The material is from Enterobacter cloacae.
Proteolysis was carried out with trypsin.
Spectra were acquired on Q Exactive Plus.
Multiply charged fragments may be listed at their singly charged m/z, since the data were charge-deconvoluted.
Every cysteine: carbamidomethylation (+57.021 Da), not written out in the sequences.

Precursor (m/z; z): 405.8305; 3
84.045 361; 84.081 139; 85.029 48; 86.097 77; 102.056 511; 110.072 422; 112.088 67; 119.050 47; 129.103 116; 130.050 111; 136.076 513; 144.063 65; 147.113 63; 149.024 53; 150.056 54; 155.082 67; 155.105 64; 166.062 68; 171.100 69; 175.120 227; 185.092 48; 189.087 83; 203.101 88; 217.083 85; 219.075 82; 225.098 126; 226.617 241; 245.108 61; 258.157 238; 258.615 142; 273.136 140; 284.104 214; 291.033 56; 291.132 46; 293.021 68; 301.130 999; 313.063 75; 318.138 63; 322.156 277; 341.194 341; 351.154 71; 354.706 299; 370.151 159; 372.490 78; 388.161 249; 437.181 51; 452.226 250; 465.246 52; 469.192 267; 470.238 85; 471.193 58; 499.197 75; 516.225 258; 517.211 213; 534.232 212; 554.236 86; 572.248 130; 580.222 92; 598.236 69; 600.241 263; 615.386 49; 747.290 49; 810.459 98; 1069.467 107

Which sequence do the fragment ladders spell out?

The precursor, m/z 405.8305 with charge state 3+, has neutral mass 1214.470 Da.

y series (read from the C-terminus; start 19.018, water plus a proton):
y1 175.120: +156.102 = R
y2 322.156: +147.036 = M(+15.99)
y3 469.192: +147.036 = M(+15.99)
y4 598.236: +129.044 = E
Whole peptide (MH+) minus the last y ion: 617.24 = a gap of unknown composition

b-ion series, N-terminus onward, starting at 1.007 (a proton):
b2 301.130: +300.123 = tentatively H + Y, or N + W, order unknown
b3 388.161: +87.031 = S
b4 517.211: +129.050 = E
b6 747.290: +230.079 = tentatively E + T, order unknown
What remains between the final b ion and the whole peptide (MH+, less water)? 450.18 = a gap of unknown composition

From b 517.211, y 598.236 and the neutral mass: 101.04 = T

The steps fix <gap 300.123>SETEM[Oxidation]M[Oxidation]R, where a mass stands for residues that they leave open.

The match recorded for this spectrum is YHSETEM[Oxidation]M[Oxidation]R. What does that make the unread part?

300.123: YH, 300.122 by calculation
Its calculated mass is 1214.470 Da, and the precursor gives 1214.470.

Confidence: 99%
Peak identities: Imm-E-H2O 84.045 | Imm-E 102.056 | Imm-H 110.072 | Imm-R-NH3 112.088 | Imm-Y 136.076 | y1 175.120 | internal SE-CO 189.087 | internal SE 217.083 | internal HS 225.098 | y2-CH4SO 258.157 | a2 273.136 | b2 301.130 | y2 322.156 | b3-H2O 370.151 | b3 388.161 | y3 469.192 | b4-H2O 499.197 | b4 517.211 | y4-H2O 580.222 | y4 598.236 | b5-H2O 600.241 | b6 747.290